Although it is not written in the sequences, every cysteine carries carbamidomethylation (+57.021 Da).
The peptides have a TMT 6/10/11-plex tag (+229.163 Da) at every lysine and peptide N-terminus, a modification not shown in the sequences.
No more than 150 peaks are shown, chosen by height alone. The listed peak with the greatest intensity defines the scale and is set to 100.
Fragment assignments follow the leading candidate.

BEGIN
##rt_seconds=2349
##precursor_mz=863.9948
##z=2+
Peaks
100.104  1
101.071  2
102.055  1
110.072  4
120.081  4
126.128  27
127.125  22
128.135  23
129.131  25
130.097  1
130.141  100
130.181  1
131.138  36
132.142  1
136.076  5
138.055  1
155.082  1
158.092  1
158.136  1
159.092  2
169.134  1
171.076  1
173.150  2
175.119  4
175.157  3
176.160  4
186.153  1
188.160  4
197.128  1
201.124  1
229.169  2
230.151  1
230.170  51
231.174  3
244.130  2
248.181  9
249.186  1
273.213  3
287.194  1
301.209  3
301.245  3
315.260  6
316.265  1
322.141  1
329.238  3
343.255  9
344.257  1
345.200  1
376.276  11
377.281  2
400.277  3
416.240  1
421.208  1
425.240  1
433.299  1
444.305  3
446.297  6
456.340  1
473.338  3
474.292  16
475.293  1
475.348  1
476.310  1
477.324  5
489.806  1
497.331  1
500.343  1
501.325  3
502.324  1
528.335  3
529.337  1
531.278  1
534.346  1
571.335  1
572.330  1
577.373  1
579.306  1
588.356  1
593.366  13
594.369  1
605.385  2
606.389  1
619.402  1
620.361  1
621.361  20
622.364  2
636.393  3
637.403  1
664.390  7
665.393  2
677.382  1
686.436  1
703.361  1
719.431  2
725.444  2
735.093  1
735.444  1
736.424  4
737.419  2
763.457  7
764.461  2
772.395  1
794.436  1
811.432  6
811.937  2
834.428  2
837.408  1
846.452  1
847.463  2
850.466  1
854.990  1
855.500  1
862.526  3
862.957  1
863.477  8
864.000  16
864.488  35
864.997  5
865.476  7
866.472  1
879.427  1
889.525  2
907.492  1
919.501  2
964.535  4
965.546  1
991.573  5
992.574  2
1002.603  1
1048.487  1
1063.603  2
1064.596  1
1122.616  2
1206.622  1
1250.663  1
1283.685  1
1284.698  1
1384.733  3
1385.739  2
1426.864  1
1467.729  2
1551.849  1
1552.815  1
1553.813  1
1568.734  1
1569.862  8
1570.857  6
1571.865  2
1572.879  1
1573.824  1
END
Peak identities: 376.276 (y1); 477.324 (y2); 605.385 (y3); 736.424 (y4); 964.535 (y6); 1063.603 (y7); 1283.685 (y9); 1384.733 (y10); 343.255 (b1); 444.305 (b2); 501.325 (b3); 664.390 (b4); 763.457 (b5); 991.573 (b7); 1122.616 (b8); 1250.663 (b9); 588.356 (y3-17); 847.463 (y5-18); 315.260 (a1); 636.393 (a4); 854.990 (precursor-18^2); 864.000 (precursor^2); 322.141 (int. TGY); 421.208 (int. TGYV); 101.071 (Imm-Q); 102.055 (Imm-E); 136.076 (Imm-Y); 230.170 (whole tag); 126.128 (tag reporter); 127.125 (tag reporter); 128.135 (tag reporter); 129.131 (tag reporter); 130.141 (tag reporter); 131.138 (tag reporter); 132.142 (tag reporter isotope); 231.174 (whole tag isotope); 316.265 (a1 isotope); 344.257 (b1 isotope); 377.281 (y1 isotope); 502.324 (b3 isotope); 606.389 (y3 isotope); 665.393 (b4 isotope); 764.461 (b5 isotope); 965.546 (y6 isotope); 992.574 (b7 isotope); 1284.698 (y9 isotope); 1385.739 (y10 isotope)
Peptide matches: {"ITGYVVEMQTK": "99%"}
PTMs: only the fixed ones; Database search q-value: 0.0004; From protein: Titin (TTN, Q8WZ42); Residues: 26254-26264; Protein's organism: Homo sapiens; Precursor neutral mass: 1725.975 Da; Order not shown by the fragments: V6-E7
Another precursor seems to contribute: APVIDIGIANTGK (2+), giving 433.299 (y2); 497.331 (b3); 534.346 (y3); 719.431 (y5); 725.444 (b5)

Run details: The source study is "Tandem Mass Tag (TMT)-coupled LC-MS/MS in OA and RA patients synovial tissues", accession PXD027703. This one is from Homo sapiens. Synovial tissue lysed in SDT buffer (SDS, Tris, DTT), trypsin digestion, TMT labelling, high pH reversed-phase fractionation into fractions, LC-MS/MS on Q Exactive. Conditions of this sample: run type: fraction series; material: synovial tissue; mixed groups: rheumatoid arthritis pools and osteoarthritis pools; extract: high pH reversed-phase peptide fraction. Protein cleavage by trypsin. Instrument used: Q Exactive. Fragmentation used: HCD.